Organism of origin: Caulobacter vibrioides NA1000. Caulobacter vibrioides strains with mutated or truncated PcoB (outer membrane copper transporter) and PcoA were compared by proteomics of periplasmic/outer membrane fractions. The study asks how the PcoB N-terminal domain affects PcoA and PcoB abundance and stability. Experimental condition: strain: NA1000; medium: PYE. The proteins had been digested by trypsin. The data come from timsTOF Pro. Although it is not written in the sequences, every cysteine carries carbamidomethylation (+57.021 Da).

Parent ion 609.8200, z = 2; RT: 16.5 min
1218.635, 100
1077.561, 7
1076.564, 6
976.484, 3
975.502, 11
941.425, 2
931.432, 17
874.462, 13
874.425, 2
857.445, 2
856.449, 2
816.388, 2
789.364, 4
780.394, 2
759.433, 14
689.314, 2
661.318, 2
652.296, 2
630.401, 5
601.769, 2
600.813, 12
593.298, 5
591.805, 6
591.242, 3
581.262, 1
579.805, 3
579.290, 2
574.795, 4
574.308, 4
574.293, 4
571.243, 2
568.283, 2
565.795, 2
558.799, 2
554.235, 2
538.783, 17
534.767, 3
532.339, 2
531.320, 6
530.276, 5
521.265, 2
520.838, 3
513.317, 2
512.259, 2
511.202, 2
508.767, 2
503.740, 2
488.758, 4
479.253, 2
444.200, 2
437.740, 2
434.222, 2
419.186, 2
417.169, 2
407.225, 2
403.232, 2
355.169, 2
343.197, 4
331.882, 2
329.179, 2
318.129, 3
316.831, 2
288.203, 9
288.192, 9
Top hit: AATTDEVKDLR, probability 0.99
Modified residues: none
Matched intensity: 70%
Cleavages seen: 9 of 10
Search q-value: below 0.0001
Protein: Transposase (CCNA_00661, A0A0H3C6B3)
Protein positions: 102-112
Protein's organism: Caulobacter vibrioides
Observed mass: 1217.625 Da
Order taken from the database: L10-R11
Ion assignments:
1218.635, 100 (parent)
1077.561, 7 (y9 iso1)
1076.564, 6 (y9)
976.484, 3 (?)
975.502, 11 (y8)
941.425, 2 (?)
931.432, 17 (b9)
874.462, 13 (y7)
874.425, 2 (?)
857.445, 2 (y7-17)
856.449, 2 (y7-18)
816.388, 2 (?)
789.364, 4 (?)
780.394, 2 (?)
759.433, 14 (y6)
689.314, 2 (?)
661.318, 2 (?)
652.296, 2 (?)
630.401, 5 (y5)
601.769, 2 (?)
600.813, 12 (parent-18^2)
593.298, 5 (?)
591.805, 6 (?)
591.242, 3 (?)
581.262, 1 (?)
579.805, 3 (?)
579.290, 2 (?)
574.795, 4 (?)
574.308, 4 (y10^2)
574.293, 4 (?)
571.243, 2 (b6-18)
568.283, 2 (?)
565.795, 2 (y10-17^2)
558.799, 2 (?)
554.235, 2 (?)
538.783, 17 (y9^2)
534.767, 3 (?)
532.339, 2 (?)
531.320, 6 (y4)
530.276, 5 (y9-17^2)
521.265, 2 (?)
520.838, 3 (?)
513.317, 2 (y4-18)
512.259, 2 (?)
511.202, 2 (?)
508.767, 2 (?)
503.740, 2 (?)
488.758, 4 (?)
479.253, 2 (y8-18^2)
444.200, 2 (?)
437.740, 2 (y7^2)
434.222, 2 (?)
419.186, 2 (?)
417.169, 2 (?)
407.225, 2 (?)
403.232, 2 (y3)
355.169, 2 (?)
343.197, 4 (int VKD)
331.882, 2 (?)
329.179, 2 (?)
318.129, 3 (int TTD)
316.831, 2 (?)
288.203, 9 (y2)
288.192, 9 (?)